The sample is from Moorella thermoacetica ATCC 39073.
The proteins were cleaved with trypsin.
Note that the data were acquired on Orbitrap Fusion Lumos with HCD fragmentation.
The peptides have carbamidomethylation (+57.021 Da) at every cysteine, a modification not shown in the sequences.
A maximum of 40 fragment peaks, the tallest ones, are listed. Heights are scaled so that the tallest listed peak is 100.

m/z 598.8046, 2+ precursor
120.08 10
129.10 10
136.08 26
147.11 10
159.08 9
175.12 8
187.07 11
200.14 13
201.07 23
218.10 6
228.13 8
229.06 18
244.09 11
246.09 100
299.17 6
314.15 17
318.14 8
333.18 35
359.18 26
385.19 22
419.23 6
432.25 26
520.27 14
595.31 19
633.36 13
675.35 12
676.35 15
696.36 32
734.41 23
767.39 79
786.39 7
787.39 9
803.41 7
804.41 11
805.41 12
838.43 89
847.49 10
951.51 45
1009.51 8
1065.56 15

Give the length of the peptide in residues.
Residues: 11.

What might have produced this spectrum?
{"MNLAATYVGEK": "very strong, 99%"}

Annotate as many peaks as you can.
147.11 -> y1 | 333.18 -> y3 | 432.25 -> y4 | 595.31 -> y5 | 696.36 -> y6 | 767.39 -> y7 | 838.43 -> y8 | 951.51 -> y9 | 1065.56 -> y10 | 246.09 -> b2 | 359.18 -> b3 | 129.10 -> y1-H2O | 229.06 -> b2-NH3 | 218.10 -> a2 | 200.14 -> internal NL-CO | 228.13 -> internal NL | 299.17 -> internal NLA | 136.08 -> immonium Y
Likely also present: EGYLTLTTGNK (2+, m/z 598.81): 187.07 -> b2 | 419.23 -> y4 | 520.27 -> y5 | 633.36 -> y6 | 734.41 -> y7 | 847.49 -> y8